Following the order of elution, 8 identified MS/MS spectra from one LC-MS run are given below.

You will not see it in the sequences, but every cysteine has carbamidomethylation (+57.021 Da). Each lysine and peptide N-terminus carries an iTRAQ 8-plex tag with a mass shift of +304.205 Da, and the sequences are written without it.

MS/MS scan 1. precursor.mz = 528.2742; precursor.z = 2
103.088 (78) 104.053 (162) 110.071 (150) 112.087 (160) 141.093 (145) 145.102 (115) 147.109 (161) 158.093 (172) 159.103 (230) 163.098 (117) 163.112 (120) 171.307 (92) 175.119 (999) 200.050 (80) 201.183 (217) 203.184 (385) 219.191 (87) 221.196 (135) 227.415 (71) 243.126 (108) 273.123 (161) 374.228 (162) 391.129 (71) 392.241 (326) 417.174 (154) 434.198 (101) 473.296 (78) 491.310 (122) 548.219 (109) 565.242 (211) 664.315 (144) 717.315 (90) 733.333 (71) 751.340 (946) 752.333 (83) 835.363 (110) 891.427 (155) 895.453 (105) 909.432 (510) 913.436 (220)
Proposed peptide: SVMGSDR
Match confidence: 0.95
Calculated monoisotopic mass: 1054.5384 Da
Order not shown by the fragments: G4-D6
Peak labels:
175.119 y1
434.198 y4
565.242 y5
664.315 y6
392.241 b1
491.310 b2
158.093 y1-NH3
273.123 y2-NH3
417.174 y4-NH3
548.219 y5-NH3
473.296 b2-H2O
391.129 internal MGSD
104.053 imm M
112.087 imm R-NH3

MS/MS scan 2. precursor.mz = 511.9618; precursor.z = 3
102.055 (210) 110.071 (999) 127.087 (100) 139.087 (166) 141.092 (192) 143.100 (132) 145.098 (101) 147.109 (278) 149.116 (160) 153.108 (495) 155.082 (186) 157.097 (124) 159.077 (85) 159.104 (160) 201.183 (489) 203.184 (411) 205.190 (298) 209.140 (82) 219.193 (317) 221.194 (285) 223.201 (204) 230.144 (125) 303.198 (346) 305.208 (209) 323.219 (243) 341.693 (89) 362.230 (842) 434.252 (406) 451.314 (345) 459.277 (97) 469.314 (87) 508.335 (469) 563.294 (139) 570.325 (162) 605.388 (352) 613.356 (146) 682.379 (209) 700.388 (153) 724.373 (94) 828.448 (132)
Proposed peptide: GPPGSAGTPGK
Match confidence: 0.99
Calculated monoisotopic mass: 1532.8772 Da
Order not shown by the fragments: P2-G4, A6-G7
Peak labels:
451.314 y1
508.335 y2
605.388 y3
303.198 y3^2
362.230 b1
613.356 b4
700.388 b5
828.448 b7
682.379 b5-H2O
305.208 intact tag

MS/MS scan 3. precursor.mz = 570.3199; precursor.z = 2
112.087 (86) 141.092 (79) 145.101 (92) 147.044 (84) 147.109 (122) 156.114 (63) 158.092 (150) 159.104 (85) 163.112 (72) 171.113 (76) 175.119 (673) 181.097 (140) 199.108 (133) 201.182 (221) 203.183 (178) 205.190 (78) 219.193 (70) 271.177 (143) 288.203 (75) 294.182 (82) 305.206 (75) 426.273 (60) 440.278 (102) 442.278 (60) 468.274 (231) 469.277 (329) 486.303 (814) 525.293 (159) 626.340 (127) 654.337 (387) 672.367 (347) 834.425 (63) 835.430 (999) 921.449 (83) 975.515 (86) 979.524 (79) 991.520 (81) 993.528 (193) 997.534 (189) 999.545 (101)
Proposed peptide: YGEPTLR
Match confidence: 0.99
Calculated monoisotopic mass: 1138.6289 Da
Order not shown by the fragments: P4-T5
Peak labels:
175.119 y1
288.203 y2
486.303 y4
672.367 y6
468.274 b1
525.293 b2
654.337 b3
158.092 y1-NH3
271.177 y2-NH3
469.277 y4-NH3
834.425 b5-H2O
440.278 a1
626.340 a3
171.113 internal PT-CO
181.097 internal PT-H2O
199.108 internal PT
112.087 imm R-NH3

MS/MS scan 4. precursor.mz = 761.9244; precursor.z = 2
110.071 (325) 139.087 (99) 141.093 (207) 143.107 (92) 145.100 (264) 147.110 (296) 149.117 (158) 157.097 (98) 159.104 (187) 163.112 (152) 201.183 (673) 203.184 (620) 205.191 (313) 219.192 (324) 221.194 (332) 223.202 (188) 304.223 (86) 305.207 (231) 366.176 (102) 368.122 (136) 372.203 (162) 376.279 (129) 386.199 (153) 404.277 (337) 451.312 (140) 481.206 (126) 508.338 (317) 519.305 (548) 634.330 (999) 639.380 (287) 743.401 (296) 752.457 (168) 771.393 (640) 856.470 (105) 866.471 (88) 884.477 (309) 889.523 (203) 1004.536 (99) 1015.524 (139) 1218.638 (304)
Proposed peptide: VDDHLMGK
Match confidence: 0.99
Calculated monoisotopic mass: 1521.8435 Da
Order not shown by the fragments: none
Peak labels:
451.312 y1
508.338 y2
639.380 y3
752.457 y4
889.523 y5
1004.536 y6
404.277 b1
519.305 b2
634.330 b3
771.393 b4
386.199 b4^2
884.477 b5
1015.524 b6
866.471 b5-H2O
743.401 a4
366.176 internal DHL
110.071 imm H

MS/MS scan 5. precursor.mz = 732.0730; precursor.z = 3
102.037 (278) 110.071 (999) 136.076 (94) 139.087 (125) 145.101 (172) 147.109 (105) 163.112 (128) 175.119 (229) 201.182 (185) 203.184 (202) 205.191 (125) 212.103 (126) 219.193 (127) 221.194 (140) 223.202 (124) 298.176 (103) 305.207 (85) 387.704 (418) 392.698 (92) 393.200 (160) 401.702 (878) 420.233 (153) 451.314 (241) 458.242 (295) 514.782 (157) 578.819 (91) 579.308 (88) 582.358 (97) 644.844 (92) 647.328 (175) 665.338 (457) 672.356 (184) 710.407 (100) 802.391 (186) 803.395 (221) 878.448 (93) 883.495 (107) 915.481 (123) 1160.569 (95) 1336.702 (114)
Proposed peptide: DGTSHLIQSAGLGAMK
Match confidence: 0.99
Calculated monoisotopic mass: 2193.2037 Da
Order not shown by the fragments: G2-S4, S9-L12, G13-A14
Peak labels:
451.314 y1
582.358 y2
710.407 y4
420.233 b1
665.338 b4
802.391 b5
401.702 b5^2
915.481 b6
458.242 b6^2
514.782 b7^2
578.819 b8^2
647.328 b4-H2O
392.698 b5-H2O^2
110.071 imm H

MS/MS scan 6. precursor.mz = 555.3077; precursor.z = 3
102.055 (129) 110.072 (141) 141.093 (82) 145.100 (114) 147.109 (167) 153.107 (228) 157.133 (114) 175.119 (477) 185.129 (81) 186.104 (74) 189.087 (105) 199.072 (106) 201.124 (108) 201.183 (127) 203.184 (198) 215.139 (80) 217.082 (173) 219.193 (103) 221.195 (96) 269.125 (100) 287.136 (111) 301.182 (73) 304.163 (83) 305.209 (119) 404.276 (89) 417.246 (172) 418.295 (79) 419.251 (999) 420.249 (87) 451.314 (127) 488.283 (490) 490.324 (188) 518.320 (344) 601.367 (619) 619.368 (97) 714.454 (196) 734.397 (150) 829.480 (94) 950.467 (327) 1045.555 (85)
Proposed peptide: NVTDTDILALER
Match confidence: 0.99
Calculated monoisotopic mass: 1662.9095 Da
Order not shown by the fragments: none
Peak labels:
175.119 y1
304.163 y2
417.246 y3
488.283 y4
601.367 y5
301.182 y5^2
714.454 y6
829.480 y7
1045.555 y9
419.251 b1
518.320 b2
619.368 b3
734.397 b4
950.467 b6
287.136 y2-NH3
490.324 a2
157.133 internal LA-CO
185.129 internal LA
189.087 internal TD-CO
199.072 internal TD-H2O
201.124 internal VT
217.082 internal TD
102.055 imm E

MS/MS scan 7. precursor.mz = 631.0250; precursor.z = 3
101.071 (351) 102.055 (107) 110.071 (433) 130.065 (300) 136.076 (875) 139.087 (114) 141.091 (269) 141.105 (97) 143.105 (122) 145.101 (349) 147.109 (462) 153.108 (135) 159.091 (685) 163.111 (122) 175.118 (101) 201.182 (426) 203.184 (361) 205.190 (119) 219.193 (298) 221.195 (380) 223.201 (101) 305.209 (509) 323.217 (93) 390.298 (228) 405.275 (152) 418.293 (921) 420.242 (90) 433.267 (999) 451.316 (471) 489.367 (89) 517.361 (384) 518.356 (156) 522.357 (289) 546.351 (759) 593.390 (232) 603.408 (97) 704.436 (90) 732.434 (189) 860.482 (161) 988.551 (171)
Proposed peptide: QIWQQYFAAK
Match confidence: 0.99
Calculated monoisotopic mass: 1890.0613 Da
Order not shown by the fragments: Y6-F7
Peak labels:
451.316 y1
522.357 y2
593.390 y3
433.267 b1
546.351 b2
732.434 b3
860.482 b4
988.551 b5
405.275 a1
518.356 a2
704.436 a3
101.071 imm Q
136.076 imm Y
159.091 imm W
305.209 intact tag

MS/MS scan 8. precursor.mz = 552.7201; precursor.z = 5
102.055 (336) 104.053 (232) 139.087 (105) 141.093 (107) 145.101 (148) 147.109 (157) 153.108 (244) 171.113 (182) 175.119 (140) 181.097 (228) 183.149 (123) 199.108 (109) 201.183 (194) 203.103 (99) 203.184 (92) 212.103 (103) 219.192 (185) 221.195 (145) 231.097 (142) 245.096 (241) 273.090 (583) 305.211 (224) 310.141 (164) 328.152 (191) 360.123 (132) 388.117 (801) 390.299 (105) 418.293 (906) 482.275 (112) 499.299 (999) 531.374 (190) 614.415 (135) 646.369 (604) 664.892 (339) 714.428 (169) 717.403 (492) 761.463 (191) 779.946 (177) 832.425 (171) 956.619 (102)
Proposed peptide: LITEPTEIMVSERPPKPLT
Match confidence: 0.90
Calculated monoisotopic mass: 2758.5764 Da
Order not shown by the fragments: T3-E4, P5-I8, S11-R13, P14-T19
Peak labels:
956.619 y6
664.892 y9^2
714.428 y10^2
779.946 y11^2
418.293 b1
531.374 b2
761.463 b4
102.055 y1-H2O
614.415 b3-H2O
390.299 a1
104.053 imm M
305.211 intact tag

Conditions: Organism(s): Capra hircus. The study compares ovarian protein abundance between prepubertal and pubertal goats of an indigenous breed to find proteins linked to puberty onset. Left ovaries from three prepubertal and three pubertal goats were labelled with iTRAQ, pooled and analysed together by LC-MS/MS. Recorded for this sample: strain: Anhui white goat; material: ovary; itraq mix: prepubertal and pubertal ovaries. Protease for the digest: trypsin. Spectrometer: Q Exactive HF.